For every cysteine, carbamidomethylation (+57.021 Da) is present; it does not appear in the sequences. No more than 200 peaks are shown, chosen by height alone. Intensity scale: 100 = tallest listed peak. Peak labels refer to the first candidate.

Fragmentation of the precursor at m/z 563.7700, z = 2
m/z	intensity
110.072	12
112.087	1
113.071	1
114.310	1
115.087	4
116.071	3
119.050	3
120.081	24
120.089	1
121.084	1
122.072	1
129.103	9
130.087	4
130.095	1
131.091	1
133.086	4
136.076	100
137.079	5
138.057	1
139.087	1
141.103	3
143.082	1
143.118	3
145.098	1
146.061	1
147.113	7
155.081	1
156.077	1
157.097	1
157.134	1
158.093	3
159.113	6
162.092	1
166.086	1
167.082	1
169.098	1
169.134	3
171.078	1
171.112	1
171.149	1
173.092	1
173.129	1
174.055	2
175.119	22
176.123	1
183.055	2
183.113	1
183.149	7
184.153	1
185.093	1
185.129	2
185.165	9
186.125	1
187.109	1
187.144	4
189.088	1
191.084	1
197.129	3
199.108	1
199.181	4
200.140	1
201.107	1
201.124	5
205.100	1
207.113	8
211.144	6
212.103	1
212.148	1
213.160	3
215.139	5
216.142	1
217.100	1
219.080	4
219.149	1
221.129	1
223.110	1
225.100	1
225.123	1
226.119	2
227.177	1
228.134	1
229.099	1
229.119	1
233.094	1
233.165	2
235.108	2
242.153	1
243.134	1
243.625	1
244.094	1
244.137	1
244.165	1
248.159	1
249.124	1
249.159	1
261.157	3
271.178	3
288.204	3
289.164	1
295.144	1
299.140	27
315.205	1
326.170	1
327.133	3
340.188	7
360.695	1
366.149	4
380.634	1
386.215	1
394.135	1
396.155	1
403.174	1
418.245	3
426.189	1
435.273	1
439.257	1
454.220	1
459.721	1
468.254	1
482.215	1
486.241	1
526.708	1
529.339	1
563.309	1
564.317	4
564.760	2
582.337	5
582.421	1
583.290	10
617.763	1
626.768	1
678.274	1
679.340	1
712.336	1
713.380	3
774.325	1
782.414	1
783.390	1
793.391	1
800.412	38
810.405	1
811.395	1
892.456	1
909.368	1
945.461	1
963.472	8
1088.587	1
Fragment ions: 112.09 is Imm-R-NH3; 120.08 is Imm-F; 121.08 is Imm-F 13C; 136.08 is Imm-Y; 137.08 is Imm-Y 13C; 158.09 is y1-NH3+; 175.12 is y1+; 176.12 is y1+ 13C; 191.08 is internal SM-CO; 219.08 is internal SM; 271.18 is y2-NH3+; 288.20 is y2+; 295.14 is internal FF; 299.14 is a2+; 327.13 is b2+; 366.15 is internal SMF; 396.16 is b3-H2O+; 418.25 is y3-NH3+; 435.27 is y3+; 582.34 is y4+; 713.38 is y5+; 783.39 is y6-NH3+; 800.41 is y6+; 945.46 is y7-H2O+; 963.47 is y7+
First choice: YYSMFFLR
Confidence: fairly confident, 90%
Monoisotopic mass: 1125.5317 Da; Mass error: -5.6 ppm; Matched intensity: 54%; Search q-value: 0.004; Precursor neutral mass: 1125.525 Da; Residues the ladder does not order: none

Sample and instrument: Species listed for the study: Spodoptera frugiperda and Trichoplusia ni. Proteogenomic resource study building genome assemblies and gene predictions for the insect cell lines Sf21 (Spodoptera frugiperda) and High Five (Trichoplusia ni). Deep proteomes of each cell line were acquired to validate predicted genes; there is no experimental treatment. Sample details: strain: Sf21; material: cells; extract: tryptic peptides, high pH reversed-phase prefractionated; method: MaxQuant Andromeda peak list, HCD FTMS. Proteolytic enzyme: trypsin. Charge deconvolution was applied to those fragments whose charge was readable.